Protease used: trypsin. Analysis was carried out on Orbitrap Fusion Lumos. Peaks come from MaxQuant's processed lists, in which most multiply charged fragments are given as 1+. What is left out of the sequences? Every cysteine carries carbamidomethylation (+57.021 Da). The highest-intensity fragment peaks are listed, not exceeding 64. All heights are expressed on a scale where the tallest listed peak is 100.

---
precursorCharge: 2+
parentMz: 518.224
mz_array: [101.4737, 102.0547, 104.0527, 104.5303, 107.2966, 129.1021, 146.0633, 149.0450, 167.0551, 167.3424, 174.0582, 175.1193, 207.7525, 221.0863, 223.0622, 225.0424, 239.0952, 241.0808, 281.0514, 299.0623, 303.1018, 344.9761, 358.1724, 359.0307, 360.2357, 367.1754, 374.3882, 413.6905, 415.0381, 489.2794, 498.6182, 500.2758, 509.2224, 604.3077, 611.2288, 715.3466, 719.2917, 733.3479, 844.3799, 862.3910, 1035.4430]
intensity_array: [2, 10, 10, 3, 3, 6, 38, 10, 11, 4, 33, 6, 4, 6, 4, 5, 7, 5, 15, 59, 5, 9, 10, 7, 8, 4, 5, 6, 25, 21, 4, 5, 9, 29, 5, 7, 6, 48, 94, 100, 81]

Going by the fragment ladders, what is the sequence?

The precursor at m/z 518.224 with charge 2+ has a neutral mass of 1034.433 Da.

Reading the y ions from the C-terminus, with water plus a proton (19.018) as the start:
y 360.2357: +341.2179 = a gap, not read here
y 489.2794: +129.0437 = E
y 604.3077: +115.0283 = D
y 733.3479: +129.0402 = E
y 862.3910: +129.0431 = E
What is left from the last y ion to MH+: 173.05 = M with the terminal +42.01

From a start of one proton (1.007), the b ions read from the N-terminal end:
b1 174.0582: +173.0509 = M with the terminal +42.01
b2 303.1018: +129.0436 = E

Together the steps give (+42.01)-MEEDE[gap 341.2179], with each open stretch written as its mass.

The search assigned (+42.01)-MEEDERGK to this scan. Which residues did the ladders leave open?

Gap 341.2179 -> RGK (341.218)
Its calculated mass is 1034.434 Da, and the precursor gives 1034.433.

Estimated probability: 99%
Fragment annotation: 102.0547: imm(E); 104.0527: imm(M); 129.1021: y_1-H2O; 146.0633: a_1; 174.0582: b_1; 303.1018: b_2; 358.1724: y_6-H2O 2+; 360.2357: y_3; 367.1754: y_6 2+; 489.2794: y_4; 509.2224: prec-H2O 2+; 604.3077: y_5; 733.3479: y_6; 844.3799: y_7-H2O; 862.3910: y_7; 1035.4430: prec